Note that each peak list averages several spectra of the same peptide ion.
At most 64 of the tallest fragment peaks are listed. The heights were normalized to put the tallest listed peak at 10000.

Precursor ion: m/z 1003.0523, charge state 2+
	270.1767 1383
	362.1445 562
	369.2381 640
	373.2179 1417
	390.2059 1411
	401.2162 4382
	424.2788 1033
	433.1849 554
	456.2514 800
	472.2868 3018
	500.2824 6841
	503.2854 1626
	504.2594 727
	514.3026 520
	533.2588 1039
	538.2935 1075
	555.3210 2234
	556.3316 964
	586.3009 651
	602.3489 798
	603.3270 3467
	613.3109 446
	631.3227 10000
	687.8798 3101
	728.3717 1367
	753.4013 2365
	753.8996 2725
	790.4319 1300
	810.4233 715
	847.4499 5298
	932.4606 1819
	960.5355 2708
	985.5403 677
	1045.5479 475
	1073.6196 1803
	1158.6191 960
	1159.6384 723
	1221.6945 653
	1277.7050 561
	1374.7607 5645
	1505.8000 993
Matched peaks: 270.1767: b(3) | 373.2179: a(4) | 390.2059: y(3) | 401.2162: b(4) | 433.1849: int. MPGF | 472.2868: a(5) | 500.2824: b(5) | 503.2854: y(4) | 602.3489: y(5) | 603.3270: a(6) | 613.3109: b(6)-H2O | 631.3227: b(6) | 687.8798: y(13)^2 | 728.3717: b(7) | 753.4013: y(14)^2 | 753.8996: y(14)^2 isotope | 790.4319: y(7) | 847.4499: y(8) | 932.4606: b(9) | 960.5355: y(9) | 1045.5479: b(10) | 1073.6196: y(10) | 1158.6191: b(11) | 1159.6384: b(11) isotope | 1277.7050: y(12) | 1374.7607: y(13) | 1505.8000: y(14)
Proposed peptides:
1. VGLMVMPGFLIGTSVIQSR	0.99
Mods: none
Molecular formula: C90H153N23O24S2
Theoretical neutral mass: 2004.0900 Da

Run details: organism=Zea mays. Fragmented by CID.